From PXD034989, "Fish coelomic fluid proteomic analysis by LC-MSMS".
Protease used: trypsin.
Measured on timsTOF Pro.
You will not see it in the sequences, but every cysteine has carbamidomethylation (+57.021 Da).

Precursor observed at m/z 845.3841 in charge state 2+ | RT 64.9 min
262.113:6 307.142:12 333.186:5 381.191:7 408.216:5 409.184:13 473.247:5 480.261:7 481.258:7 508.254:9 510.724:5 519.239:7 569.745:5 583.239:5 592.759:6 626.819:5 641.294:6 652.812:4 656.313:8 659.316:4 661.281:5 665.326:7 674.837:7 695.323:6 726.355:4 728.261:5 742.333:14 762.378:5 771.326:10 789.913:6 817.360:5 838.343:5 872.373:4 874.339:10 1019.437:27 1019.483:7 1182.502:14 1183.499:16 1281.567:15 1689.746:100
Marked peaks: y5+ at 519.24, y7+ at 771.33, y8+ at 872.37, y9+ at 1019.44, y10+ at 1182.50, y11+ at 1281.57, y11++ at 641.29, b4+ at 409.18, b5+ at 508.25, y10-NH3++ at 583.24, a4+ at 381.19, a5+ at 480.26, prec+ at 1689.75, y10+ isotope at 1183.50
Assignment: GFGFVYFTDHDAADK [99%]
Calculated mass: 1688.7471 Da
Precursor error: +3.9 ppm
Matched intensity: 60%
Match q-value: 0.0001
Order not shown by the fragments: G1-F4, D9-H10, D11-K15